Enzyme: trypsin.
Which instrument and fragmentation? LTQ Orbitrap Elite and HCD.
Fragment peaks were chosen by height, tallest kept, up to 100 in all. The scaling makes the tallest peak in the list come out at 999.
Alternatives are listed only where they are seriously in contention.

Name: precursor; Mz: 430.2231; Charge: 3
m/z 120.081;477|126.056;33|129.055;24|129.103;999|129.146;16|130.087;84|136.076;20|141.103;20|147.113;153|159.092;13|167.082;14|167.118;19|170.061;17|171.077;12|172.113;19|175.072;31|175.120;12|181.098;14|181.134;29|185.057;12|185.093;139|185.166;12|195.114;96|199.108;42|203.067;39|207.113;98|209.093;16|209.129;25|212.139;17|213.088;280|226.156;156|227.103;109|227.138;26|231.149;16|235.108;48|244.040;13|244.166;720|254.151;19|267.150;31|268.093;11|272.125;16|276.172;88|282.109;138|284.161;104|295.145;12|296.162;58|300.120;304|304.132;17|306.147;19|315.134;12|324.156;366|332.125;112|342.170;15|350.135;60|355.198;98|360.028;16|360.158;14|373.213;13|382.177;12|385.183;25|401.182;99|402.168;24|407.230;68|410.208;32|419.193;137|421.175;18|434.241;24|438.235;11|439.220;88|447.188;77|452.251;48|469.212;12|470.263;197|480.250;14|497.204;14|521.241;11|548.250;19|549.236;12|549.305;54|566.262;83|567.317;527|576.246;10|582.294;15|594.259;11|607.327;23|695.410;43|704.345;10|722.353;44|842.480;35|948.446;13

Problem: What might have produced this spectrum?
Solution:
* PDSFFKPPEPK (very likely, 90%)

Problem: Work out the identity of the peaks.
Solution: 120.08 immonium F; 129.10 y1-H2O; 130.09 y1-NH3; 147.11 y1; 167.12 internal PP-CO; 175.07 internal DS-CO; 185.06 internal DS-H2O; 185.09 a2; 195.11 internal PP; 199.11 internal PE-CO; 203.07 internal DS; 207.11 internal SF-CO; 209.09 internal PE-H2O; 213.09 b2; 226.16 y2-H2O; 227.10 internal PE; 227.14 y2-NH3; 235.11 internal SF; 244.17 y2; 267.15 internal FF-CO; 272.13 a3; 276.17 internal FK; 282.11 b3-H2O; 284.16 y5 2+; 295.15 internal FF; 300.12 b3; 306.15 internal PPE-H2O; 324.16 internal PPE; 332.13 internal DSF-H2O; 350.14 internal DSF; 355.20 y3-H2O; 373.21 y3; 382.18 internal SFF; 410.21 b7 2+; 419.19 a4; 447.19 b4; 452.25 y4-H2O; 470.26 y4; 497.20 internal DSFF; 549.31 y5-H2O; 566.26 a5; 567.32 y5; 576.25 b5-H2O; 594.26 b5; 695.41 y6; 704.35 b6-H2O; 722.35 b6; 842.48 y7

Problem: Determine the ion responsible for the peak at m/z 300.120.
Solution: The ion b3 gives the peak at m/z 300.120; it corresponds to the first 3 residues (PDS), charge 1+.

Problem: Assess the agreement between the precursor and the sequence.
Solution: We calculate m/z 430.2239, so the error is -1.9 ppm.